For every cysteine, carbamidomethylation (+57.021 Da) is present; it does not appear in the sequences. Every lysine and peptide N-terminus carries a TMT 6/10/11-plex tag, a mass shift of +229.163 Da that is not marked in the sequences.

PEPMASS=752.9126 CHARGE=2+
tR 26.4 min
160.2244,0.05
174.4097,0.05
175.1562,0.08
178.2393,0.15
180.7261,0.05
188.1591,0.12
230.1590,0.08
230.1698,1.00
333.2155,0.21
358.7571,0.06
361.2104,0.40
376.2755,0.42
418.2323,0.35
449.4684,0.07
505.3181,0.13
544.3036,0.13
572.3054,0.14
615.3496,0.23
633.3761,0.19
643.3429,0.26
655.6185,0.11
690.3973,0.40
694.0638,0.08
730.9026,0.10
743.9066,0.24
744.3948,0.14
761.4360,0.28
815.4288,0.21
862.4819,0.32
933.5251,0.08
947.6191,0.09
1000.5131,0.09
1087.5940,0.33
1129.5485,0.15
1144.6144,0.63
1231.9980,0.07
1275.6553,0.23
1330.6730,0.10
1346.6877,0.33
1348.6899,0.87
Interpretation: MGPGATAGGAEK
Match confidence: 0.99
Elemental formula: C58[13C]8H111N15[15N]2O20S; Calculated monoisotopic mass: 1503.8121 Da; Precursor error: -1.0 ppm; Bond coverage: 9 of 11; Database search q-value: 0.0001; Protein's organism: Felis catus
Peak labels: tag ion (230.1698); a1+ (333.2155); b1+ (361.2104); y1+ (376.2755); b2+ (418.2323); y2+ (505.3181); y10++ (544.3036); b4+ (572.3054); a5+ (615.3496); y4+ (633.3761); b5+ (643.3429); y5+ (690.3973); parent-H2O++ (743.9066); b6+ (744.3948); y6+ (761.4360); b7+ (815.4288); y7+ (862.4819); y8+ (933.5251); b10+ (1000.5131); y10+ (1087.5940); b11+ (1129.5485); y11+ (1144.6144)

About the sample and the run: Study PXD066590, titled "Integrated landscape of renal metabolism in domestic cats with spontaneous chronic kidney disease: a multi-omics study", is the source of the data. The sample material stems from Felis catus. Recorded for this sample: material: kidney medulla. For digestion, trypsin was used. Analysis was carried out on Orbitrap Fusion Lumos.